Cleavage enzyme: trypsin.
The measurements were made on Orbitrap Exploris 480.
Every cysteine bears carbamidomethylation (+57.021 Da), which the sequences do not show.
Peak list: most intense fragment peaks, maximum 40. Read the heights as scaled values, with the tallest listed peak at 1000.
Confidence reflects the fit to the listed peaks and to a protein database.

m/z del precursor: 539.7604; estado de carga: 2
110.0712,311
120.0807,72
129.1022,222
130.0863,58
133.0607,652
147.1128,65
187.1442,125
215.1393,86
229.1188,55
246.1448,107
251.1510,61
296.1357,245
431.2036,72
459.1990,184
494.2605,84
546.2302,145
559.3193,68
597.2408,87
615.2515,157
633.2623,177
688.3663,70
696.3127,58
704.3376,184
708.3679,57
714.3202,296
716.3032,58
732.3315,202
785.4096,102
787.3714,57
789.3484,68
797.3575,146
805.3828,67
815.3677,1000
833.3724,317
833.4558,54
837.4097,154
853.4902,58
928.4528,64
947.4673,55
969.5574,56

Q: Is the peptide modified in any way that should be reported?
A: None to report.

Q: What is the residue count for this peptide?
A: 10 residues long.

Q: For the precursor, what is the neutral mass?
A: Evaluating 2 × (m/z − 1.00728) gives 1077.506 Da.

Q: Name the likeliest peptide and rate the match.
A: TGHYSSVTIN [almost certain]

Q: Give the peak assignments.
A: 133.0607 (y1); 246.1448 (y2); 296.1357 (b3); 459.1990 (b4); 546.2302 (b5); 633.2623 (b6); 732.3315 (b7); 833.3724 (b8); 229.1188 (y2-NH3); 615.2515 (b6-H2O); 714.3202 (b7-H2O); 815.3677 (b8-H2O); 928.4528 (b9-H2O); 431.2036 (a4); 704.3376 (a7); 805.3828 (a8); 187.1442 (TI-CO internal); 215.1393 (TI internal); 110.0712 (imm. H)

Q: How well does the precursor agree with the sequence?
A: m/z calculated: 539.7618. Resulting error: -2.6 ppm.